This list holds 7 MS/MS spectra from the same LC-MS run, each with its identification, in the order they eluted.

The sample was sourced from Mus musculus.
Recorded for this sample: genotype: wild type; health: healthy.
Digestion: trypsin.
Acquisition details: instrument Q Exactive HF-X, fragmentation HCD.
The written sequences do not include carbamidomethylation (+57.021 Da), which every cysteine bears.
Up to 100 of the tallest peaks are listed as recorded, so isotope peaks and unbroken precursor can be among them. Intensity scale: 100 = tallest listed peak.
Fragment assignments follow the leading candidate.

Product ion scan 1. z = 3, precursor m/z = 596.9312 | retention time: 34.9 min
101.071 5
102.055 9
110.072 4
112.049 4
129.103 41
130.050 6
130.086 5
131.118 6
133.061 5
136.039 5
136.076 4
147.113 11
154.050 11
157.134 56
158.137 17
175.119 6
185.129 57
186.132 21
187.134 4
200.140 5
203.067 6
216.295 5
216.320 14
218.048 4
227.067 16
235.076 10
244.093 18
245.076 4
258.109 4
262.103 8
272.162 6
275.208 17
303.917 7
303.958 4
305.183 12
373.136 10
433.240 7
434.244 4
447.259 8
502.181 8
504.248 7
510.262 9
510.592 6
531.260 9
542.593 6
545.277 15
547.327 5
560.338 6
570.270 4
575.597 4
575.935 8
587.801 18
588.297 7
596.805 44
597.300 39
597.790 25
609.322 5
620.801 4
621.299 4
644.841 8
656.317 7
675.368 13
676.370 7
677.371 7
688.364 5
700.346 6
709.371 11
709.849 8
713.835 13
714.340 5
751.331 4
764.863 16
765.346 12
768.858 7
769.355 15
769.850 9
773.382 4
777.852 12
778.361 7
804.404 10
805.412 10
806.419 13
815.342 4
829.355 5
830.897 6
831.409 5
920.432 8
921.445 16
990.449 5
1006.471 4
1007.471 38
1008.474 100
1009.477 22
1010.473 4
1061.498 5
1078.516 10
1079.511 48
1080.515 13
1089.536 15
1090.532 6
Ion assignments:
ion	m/z
y(1)	175.119
y(4)	504.248
y(6)	688.364
y(10)²⁺	570.270
y(11)²⁺	620.801
y(12)²⁺	656.317
y(13)²⁺	713.835
y(14)²⁺	777.852
b(2)	235.076
y(14)-H2O²⁺	768.858
y(14)-NH3²⁺	769.355
prec-CH4SO³⁺	575.597
immonium Q	101.071
immonium E	102.055
immonium H	110.072
prec-CH4SO³⁺+i	575.935
y(11)²⁺+i	621.299
y(13)²⁺+i	714.340
y(14)-NH3²⁺+i	769.850
Candidate: SM(ox)QDATQDHAALEAER - 90%
Precursor error: -1.5 ppm
Share of listed intensity explained: 11%
Observed mass: 1787.772 Da
Probable co-eluting peptide: IASDEEIQGTK, charge 2, m/z 595.80; its peaks: y(1) 147.113, b(2) 185.129, b(3) 272.162, y(3) 305.183, y(4) 433.240, y(6) 675.368, y(9) 1006.471

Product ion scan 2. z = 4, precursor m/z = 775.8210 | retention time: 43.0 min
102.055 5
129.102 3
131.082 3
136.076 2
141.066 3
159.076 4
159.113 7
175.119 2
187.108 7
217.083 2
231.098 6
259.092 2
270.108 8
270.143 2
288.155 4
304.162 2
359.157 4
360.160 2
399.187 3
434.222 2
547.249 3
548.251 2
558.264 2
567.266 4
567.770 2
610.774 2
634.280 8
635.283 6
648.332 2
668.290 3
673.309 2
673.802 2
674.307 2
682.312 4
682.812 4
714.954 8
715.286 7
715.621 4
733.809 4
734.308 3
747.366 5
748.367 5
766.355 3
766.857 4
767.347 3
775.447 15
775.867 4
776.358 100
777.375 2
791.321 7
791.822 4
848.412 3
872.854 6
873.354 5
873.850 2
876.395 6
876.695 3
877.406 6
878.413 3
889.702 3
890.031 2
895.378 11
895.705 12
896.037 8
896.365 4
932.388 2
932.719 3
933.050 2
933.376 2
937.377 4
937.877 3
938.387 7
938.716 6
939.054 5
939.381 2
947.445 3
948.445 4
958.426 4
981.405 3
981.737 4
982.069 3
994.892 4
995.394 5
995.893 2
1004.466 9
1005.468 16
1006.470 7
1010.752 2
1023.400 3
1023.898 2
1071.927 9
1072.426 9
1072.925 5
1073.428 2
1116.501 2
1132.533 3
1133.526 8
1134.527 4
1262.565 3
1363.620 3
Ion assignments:
ion	m/z
y(5)	648.332
y(7)	848.412
y(10)²⁺	610.774
y(11)²⁺	668.290
y(12)²⁺	733.809
y(13)²⁺	791.321
y(14)²⁺	872.854
y(15)²⁺	937.377
y(16)²⁺	994.892
y(17)²⁺	1023.400
y(18)²⁺	1071.927
y(18)³⁺	714.954
y(24)³⁺	895.378
y(25)³⁺	938.387
y(26)³⁺	981.405
b(2)	159.076
b(10)	958.426
y(1)-H2O	129.102
b(2)-H2O	141.066
b(3)-H2O	270.108
a(2)	131.082
immonium E	102.055
immonium Y	136.076
y(18)³⁺+i	715.286
y(18)³⁺+2i	715.621
y(12)²⁺+i	734.308
y(13)²⁺+i	791.822
y(14)²⁺+i	873.354
y(14)²⁺+2i	873.850
y(24)³⁺+i	895.705
y(24)³⁺+2i	896.037
y(24)³⁺+3i	896.365
y(15)²⁺+i	937.877
y(25)³⁺+i	938.716
y(25)³⁺+2i	939.054
y(25)³⁺+3i	939.381
y(26)³⁺+i	981.737
y(26)³⁺+2i	982.069
y(16)²⁺+i	995.394
y(16)²⁺+2i	995.893
y(17)²⁺+i	1023.898
y(18)²⁺+i	1072.426
y(18)²⁺+2i	1072.925
y(18)²⁺+3i	1073.428
Candidate: ASEEGGGQKNPGDEYDMDENEAESEREK - 99%
Precursor error: +2.1 ppm
Share of listed intensity explained: 38%
Observed mass: 3099.255 Da
Probable co-eluting peptide: SVTEQGAELSNEER, charge 2, m/z 774.86; its peaks: y(1) 175.119, b(2) 187.108, b(3) 288.155, y(2) 304.162, y(4) 547.249, y(5) 634.280, y(6) 747.366, y(8) 947.445, y(9) 1004.466, y(10) 1132.533

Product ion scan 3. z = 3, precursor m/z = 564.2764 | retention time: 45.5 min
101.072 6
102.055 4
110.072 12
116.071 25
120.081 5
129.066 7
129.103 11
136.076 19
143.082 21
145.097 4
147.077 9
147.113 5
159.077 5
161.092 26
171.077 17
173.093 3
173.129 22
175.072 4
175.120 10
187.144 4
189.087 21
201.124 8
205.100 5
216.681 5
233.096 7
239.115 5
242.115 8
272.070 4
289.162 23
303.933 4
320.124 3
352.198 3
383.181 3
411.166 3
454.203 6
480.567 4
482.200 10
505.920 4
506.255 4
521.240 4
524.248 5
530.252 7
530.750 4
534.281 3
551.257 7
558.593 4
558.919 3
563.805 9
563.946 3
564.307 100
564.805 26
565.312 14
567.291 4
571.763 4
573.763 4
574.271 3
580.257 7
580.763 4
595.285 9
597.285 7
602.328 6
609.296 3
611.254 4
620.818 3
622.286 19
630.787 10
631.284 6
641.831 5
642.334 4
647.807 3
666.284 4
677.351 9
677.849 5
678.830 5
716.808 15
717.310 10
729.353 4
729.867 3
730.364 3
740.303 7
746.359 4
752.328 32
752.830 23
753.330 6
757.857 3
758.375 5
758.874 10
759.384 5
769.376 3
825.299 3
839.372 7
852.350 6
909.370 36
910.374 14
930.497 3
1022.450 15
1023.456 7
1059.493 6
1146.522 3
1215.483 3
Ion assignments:
ion	m/z
y(1)	175.120
y(5)	602.328
y(8)	930.497
y(9)²⁺	534.281
y(11)²⁺	641.831
y(12)²⁺	677.351
y(13)²⁺	758.874
y(13)³⁺	506.255
b(2)	175.072
b(11)	1146.522
b(11)²⁺	573.763
b(3)-H2O	320.124
a(2)	147.077
prec-NH3³⁺	558.593
immonium Q	101.072
immonium E	102.055
immonium H	110.072
immonium Y	136.076
y(11)²⁺+i	642.334
y(12)²⁺+i	677.849
Candidate: SSYASQHSQLGQELR - 99%
Precursor error: +0.2 ppm
Share of listed intensity explained: 14%
Observed mass: 1689.807 Da

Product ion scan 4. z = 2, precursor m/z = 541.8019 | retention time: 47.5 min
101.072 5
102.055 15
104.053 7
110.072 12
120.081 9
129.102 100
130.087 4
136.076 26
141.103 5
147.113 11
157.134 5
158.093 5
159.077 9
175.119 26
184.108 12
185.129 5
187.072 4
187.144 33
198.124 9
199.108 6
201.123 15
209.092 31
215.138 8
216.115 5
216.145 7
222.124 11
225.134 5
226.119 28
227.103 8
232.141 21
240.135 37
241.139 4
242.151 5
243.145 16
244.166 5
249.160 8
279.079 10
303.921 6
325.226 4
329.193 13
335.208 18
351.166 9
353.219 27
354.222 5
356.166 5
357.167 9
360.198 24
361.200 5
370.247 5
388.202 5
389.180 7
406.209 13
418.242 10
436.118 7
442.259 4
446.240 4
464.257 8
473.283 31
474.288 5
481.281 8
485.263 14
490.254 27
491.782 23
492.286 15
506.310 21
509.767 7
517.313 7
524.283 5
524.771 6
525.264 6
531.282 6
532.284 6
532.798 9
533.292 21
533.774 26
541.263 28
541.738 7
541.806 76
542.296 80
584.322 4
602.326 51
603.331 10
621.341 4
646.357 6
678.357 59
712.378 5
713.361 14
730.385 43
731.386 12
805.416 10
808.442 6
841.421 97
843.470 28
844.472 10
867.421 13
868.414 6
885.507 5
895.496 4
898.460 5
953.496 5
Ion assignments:
ion	m/z
y(1)	175.119
y(2)	232.141
y(3)	360.198
y(4)	473.283
y(5)	602.326
y(6)	730.385
y(7)	843.470
b(2)	240.135
b(3)	353.219
b(4)	481.281
y(1)-NH3	158.093
y(5)-H2O	584.322
y(6)-H2O	712.378
y(6)-NH3	713.361
b(2)-H2O	222.124
b(3)-H2O	335.208
a(3)	325.226
prec-H2O²⁺	532.798
prec-NH3²⁺	533.292
internal KLQ	370.247
immonium Q	101.072
immonium E	102.055
b(2)+i	241.139
b(3)+i	354.222
y(3)+i	361.200
y(4)+i	474.288
y(5)+i	603.331
y(6)+i	731.386
y(7)+i	844.472
Candidate: (pyro)-QKLQELQGR - 99%
Precursor error: +1.1 ppm
Share of listed intensity explained: 30%
Observed mass: 1081.589 Da

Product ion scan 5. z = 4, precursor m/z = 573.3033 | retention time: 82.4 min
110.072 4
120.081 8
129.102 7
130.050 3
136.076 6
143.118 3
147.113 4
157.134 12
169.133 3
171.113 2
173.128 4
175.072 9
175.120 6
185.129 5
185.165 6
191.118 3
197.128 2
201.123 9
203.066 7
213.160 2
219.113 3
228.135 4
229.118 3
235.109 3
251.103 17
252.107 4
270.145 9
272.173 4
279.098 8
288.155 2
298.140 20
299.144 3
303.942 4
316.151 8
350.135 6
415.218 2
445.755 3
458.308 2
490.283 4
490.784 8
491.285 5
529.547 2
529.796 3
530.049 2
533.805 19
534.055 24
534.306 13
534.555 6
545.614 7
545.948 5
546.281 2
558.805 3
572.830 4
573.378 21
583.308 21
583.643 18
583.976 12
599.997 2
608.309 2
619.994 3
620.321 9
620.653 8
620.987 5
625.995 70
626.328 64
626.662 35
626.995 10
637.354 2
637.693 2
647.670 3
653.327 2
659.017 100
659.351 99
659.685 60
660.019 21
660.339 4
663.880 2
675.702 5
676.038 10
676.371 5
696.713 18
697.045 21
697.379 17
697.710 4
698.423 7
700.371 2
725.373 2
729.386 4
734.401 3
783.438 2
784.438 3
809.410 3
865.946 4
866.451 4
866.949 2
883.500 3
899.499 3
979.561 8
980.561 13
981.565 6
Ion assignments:
ion	m/z
y(1)	175.120
y(5)	637.354
y(6)	734.401
y(7)²⁺	445.755
y(9)²⁺	558.805
y(13)³⁺	545.614
y(14)³⁺	583.308
y(15)³⁺	625.995
y(16)³⁺	659.017
y(17)³⁺	696.713
b(2)	203.066
b(3)	316.151
b(4)	415.218
y(5)-NH3	620.321
y(12)-NH3²⁺	729.386
y(13)-NH3²⁺	809.410
y(14)-NH3²⁺	865.946
b(3)-H2O	298.140
a(2)	175.072
a(3)	288.155
internal SI-CO	173.128
internal IV-CO	185.165
internal AF-CO	191.118
internal SI	201.123
internal IV	213.160
internal AF	219.113
internal VQ	228.135
immonium F	120.081
b(3)-H2O+i	299.144
y(13)³⁺+i	545.948
y(13)³⁺+2i	546.281
y(14)³⁺+i	583.643
y(14)³⁺+2i	583.976
y(15)³⁺+i	626.328
y(15)³⁺+2i	626.662
y(15)³⁺+3i	626.995
y(16)³⁺+i	659.351
y(16)³⁺+2i	659.685
y(16)³⁺+3i	660.019
y(17)³⁺+i	697.045
y(17)³⁺+2i	697.379
y(17)³⁺+3i	697.710
y(14)-NH3²⁺+i	866.451
y(14)-NH3²⁺+2i	866.949
Candidate: DSIVQLCTTRPERPMAFLR - 99%
Precursor error: +5.2 ppm
Share of listed intensity explained: 69%
Observed mass: 2289.184 Da

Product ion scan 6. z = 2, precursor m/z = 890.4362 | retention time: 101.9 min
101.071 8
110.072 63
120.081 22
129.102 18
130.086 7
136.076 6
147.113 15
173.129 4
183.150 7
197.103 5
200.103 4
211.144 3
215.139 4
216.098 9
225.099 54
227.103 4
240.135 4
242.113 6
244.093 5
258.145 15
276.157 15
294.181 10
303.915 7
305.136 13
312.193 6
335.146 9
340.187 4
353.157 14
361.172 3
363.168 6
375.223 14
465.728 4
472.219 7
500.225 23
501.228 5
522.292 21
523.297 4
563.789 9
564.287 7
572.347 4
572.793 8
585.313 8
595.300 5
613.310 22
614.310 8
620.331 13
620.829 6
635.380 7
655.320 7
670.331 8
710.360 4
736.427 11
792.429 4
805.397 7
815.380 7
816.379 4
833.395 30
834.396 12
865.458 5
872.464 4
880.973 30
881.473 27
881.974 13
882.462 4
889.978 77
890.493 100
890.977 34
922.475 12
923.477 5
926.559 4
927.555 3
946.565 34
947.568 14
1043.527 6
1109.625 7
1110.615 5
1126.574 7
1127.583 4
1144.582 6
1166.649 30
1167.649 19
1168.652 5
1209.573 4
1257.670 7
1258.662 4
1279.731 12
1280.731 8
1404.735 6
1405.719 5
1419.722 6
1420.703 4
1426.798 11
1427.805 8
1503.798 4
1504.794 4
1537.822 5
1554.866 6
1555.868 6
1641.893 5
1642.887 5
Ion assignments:
ion	m/z
y(1)	147.113
y(3)	375.223
y(10)	1209.573
y(12)	1419.722
y(12)²⁺	710.360
b(4)	361.172
y(1)-H2O	129.102
y(1)-NH3	130.086
b(3)-H2O	242.113
Candidate: STATPLTMTMCLPDLK - 90%
Precursor error: -2.1 ppm
Share of listed intensity explained: 7%
Observed mass: 1778.858 Da

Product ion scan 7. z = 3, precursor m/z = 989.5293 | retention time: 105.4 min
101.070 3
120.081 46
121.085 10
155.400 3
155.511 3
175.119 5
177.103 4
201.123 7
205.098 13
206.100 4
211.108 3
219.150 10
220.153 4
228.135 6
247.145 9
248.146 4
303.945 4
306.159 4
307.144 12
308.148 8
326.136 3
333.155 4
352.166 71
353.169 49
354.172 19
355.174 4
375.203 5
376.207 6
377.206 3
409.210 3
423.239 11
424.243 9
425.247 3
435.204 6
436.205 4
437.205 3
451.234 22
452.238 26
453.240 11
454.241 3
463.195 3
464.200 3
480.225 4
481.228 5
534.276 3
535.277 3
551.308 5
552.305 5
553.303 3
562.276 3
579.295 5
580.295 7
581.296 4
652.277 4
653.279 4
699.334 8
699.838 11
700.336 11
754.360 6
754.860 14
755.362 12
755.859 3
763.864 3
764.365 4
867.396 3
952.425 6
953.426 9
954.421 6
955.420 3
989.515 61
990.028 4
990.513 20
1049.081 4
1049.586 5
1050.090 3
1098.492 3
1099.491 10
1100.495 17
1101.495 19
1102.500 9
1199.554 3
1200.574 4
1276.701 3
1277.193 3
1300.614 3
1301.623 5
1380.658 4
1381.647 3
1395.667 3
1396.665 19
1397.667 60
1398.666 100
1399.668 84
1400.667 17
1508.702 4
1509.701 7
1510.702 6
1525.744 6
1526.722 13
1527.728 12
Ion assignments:
ion	m/z
y(19)²⁺	1049.081
y(24)²⁺	1276.701
b(15)²⁺	754.360
b(2)-H2O	211.108
b(3)-H2O	326.136
a(2)	201.123
immonium Q	101.070
y(19)²⁺+i	1049.586
y(19)²⁺+2i	1050.090
y(24)²⁺+i	1277.193
Candidate: EVDAGGDLISVSHLNDSDKLQLLSLVTK - 90%
Precursor error: +1.8 ppm
Share of listed intensity explained: 4%
Observed mass: 2965.566 Da